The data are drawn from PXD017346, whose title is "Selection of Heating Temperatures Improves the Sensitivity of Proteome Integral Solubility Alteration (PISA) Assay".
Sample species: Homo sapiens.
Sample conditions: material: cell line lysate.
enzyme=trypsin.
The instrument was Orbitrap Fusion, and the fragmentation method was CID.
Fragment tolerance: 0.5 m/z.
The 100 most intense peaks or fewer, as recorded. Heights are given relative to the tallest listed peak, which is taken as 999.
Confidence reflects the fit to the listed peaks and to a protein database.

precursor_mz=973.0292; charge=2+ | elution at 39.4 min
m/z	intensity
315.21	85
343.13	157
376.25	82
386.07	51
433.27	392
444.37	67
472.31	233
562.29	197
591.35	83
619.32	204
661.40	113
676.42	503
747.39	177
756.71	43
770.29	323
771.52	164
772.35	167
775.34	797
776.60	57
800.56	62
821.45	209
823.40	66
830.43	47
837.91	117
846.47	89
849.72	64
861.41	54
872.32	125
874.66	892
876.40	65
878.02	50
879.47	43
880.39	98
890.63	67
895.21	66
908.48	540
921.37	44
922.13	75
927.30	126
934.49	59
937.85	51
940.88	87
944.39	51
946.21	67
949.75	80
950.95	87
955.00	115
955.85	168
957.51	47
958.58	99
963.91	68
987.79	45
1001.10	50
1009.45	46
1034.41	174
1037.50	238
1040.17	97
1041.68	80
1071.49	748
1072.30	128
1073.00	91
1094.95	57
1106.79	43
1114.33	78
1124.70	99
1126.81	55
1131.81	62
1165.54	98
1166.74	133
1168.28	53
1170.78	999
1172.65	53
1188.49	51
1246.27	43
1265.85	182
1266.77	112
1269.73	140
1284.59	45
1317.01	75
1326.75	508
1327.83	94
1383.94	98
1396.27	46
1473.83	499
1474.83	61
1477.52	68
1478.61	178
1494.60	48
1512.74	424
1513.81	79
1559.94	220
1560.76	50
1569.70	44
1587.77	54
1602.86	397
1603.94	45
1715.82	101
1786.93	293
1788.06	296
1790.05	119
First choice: (tmt)-IEFGVVYSC(cam)VEGK(tmt)
Chance of being right: 99%
Modified residues: a TMT 6/10/11-plex tag on the N-terminus, carbamidomethylation on C9 and a TMT 6/10/11-plex tag on K13
Formula: C83[13C]8H143N17[15N]2O25S
Intensity explained: 61%
Backbone bonds with an ion: 12 of 12
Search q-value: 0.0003
Protein match: Inositol monophosphatase 1 (IMPA1, P29218)
Position in protein: 117-129
Measured neutral mass: 1944.044 Da
Stretches of unproven order: none
Ion assignments: 315.21 is a1, 343.13 is b1, 376.25 is y1, 433.27 is y2, 444.37 is a2, 472.31 is b2, 562.29 is y3, 591.35 is a3, 619.32 is b3, 661.40 is y4, 676.42 is b4, 747.39 is a5, 775.34 is b5, 821.45 is y5, 874.66 is b6, 908.48 is y6, 1037.50 is b7, 1071.49 is y7, 1072.30 is y7 isotope, 1106.79 is b8-H2O, 1124.70 is b8, 1170.78 is y8, 1269.73 is y9, 1284.59 is b9, 1326.75 is y10, 1327.83 is y10 isotope, 1383.94 is b10, 1473.83 is y11, 1474.83 is y11 isotope, 1512.74 is b11, 1513.81 is b11 isotope, 1569.70 is b12, 1602.86 is y12, 1603.94 is y12 isotope